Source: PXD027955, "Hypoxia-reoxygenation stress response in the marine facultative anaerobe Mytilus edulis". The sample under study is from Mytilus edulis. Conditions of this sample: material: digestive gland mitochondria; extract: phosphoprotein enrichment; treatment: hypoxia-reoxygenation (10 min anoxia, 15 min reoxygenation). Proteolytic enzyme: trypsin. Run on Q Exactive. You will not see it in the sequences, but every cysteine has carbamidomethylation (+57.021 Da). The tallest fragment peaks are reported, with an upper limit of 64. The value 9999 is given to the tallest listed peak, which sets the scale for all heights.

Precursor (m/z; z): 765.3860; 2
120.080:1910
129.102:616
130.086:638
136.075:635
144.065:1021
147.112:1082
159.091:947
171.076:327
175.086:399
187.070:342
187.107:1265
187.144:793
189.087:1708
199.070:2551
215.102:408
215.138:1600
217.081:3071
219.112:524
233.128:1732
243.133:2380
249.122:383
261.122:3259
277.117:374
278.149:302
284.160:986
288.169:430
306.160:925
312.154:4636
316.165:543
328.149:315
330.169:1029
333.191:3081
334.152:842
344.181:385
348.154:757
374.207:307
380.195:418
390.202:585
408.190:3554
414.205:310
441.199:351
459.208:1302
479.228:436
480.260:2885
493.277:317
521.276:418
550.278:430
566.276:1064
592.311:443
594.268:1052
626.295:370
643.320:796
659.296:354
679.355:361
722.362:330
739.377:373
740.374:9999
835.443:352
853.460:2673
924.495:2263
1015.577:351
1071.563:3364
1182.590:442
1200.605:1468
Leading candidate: DTLEFALPYFWK (high)
Elemental formula: C77H104N14O19
Calculated mass: 1528.7602 Da
Mass error: -1.8 ppm
Bonds covered: 10 of 11
Protein: Elongation factor 1-gamma (MEDL_43328, A0A8S3TL22)
Position in protein: 288-299
Residues the ladder does not order: D1-T2
Annotation:
740.374 y5
312.154 b3-H2O
408.190 PYF internal
1071.563 y8
261.122 PY internal
333.191 y2
217.081 b2
480.260 y3
853.460 y6
199.070 b2-H2O
243.133 LE internal
924.495 y7
120.080 imm(F)
233.128 PY-CO internal
189.087 a2
215.138 TL internal
1200.605 y9
459.208 b4
147.112 y1
594.268 PYFW internal
330.169 b3
159.091 imm(W)
306.160 FW-CO internal
334.152 FW internal
643.320 y4
187.144 TL-CO internal
348.154 EFA internal
130.086 y1-NH3
136.075 imm(Y)
129.102 y1-H2O
390.202 LEF internal
316.165 y2-NH3
219.112 FA internal
1182.590 y9-H2O
521.276 LPYF internal
344.181 TLE internal
249.122 EF-CO internal
277.117 EF internal
626.295 y4-NH3
659.296 b6-H2O
441.199 b4-H2O
374.207 LPY internal